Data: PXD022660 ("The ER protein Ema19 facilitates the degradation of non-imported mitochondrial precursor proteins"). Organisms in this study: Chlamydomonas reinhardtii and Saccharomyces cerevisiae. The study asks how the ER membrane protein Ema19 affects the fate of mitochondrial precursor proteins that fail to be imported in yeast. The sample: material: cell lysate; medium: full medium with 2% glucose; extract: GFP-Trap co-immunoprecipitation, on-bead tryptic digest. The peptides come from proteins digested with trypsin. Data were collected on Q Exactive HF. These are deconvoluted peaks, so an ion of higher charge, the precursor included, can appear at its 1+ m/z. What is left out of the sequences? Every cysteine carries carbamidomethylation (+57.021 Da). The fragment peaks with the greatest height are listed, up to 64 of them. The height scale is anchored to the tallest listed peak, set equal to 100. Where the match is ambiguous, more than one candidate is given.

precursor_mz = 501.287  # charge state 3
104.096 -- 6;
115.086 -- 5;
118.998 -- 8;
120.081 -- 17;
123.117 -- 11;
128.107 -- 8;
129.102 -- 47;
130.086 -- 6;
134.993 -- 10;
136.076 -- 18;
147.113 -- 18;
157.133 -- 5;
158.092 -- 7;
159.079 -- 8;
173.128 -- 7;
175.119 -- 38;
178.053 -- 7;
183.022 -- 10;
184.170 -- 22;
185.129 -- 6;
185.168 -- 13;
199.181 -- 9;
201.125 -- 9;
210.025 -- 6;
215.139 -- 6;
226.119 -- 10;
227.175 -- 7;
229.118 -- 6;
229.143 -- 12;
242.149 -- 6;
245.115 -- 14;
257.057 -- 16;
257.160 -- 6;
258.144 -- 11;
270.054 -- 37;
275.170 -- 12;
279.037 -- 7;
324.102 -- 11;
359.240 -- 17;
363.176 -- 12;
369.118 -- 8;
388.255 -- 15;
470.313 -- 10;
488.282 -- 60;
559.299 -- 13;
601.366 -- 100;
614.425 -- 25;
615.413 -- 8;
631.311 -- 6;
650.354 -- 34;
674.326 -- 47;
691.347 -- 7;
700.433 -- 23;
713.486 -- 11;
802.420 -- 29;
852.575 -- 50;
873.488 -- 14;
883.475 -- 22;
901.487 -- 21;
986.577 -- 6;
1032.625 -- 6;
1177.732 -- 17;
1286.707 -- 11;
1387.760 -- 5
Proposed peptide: (+43.01)-YRPVDKVIEALR (85%)
Chemical formula: C67H112N20O19
Explained intensity: 41%
Cleavages seen: 8 of 11
From protein: La protein homolog (LHP1, P33399)
Organism: Saccharomyces cerevisiae
Stretches of unproven order: Y1-R2, P3-V4, A10-L11
Fragment assignments:
ion	m/z
immonium Y	136.076
y1-NH3+	158.092
y1+	175.119
y3+	359.240
b2+	363.176
y4+	488.282
b4+	559.299
y5+	601.366
b5+	674.326
y6+	700.433
b6+	802.420
a7+	873.488
b7-H2O+	883.475
b7+	901.487